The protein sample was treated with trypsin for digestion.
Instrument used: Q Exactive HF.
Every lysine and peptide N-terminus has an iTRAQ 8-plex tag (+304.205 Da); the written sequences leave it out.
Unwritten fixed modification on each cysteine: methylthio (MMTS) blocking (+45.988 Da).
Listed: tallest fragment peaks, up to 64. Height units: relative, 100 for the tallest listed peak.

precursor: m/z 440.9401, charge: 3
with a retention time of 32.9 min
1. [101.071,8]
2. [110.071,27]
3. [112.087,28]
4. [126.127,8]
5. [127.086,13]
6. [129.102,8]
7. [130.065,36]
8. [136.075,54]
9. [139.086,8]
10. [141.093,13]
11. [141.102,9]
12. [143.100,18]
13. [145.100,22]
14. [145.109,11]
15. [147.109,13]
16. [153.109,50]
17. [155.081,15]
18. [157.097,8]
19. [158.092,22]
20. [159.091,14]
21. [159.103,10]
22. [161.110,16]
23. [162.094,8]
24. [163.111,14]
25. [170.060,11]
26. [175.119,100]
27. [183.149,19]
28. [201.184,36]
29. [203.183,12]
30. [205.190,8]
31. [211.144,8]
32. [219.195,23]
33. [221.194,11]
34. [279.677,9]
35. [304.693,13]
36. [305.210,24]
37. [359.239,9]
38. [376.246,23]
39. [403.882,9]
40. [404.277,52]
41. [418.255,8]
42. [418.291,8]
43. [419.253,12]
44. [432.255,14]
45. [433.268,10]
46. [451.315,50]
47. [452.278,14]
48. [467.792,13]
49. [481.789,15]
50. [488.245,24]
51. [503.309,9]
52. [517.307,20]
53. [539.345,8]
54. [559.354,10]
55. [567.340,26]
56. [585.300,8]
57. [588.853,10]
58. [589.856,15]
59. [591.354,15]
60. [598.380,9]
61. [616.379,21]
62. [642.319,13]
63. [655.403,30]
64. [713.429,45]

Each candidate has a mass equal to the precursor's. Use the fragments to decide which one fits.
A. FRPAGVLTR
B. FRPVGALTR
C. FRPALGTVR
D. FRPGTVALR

D, FRPGTVALR.

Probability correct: 0.99
Peaks accounted for:
- immonium R-NH3, 112.09
- y1-NH3, 158.09
- y1, 175.12
- b2^2, 304.69
- tag ion, 305.21
- y3, 359.24
- b5^2, 432.26
- b1, 452.28
- b6^2, 481.79
- b7^2, 517.31
- y5, 559.35
- b2-NH3, 591.35
- y6, 616.38
- y7, 713.43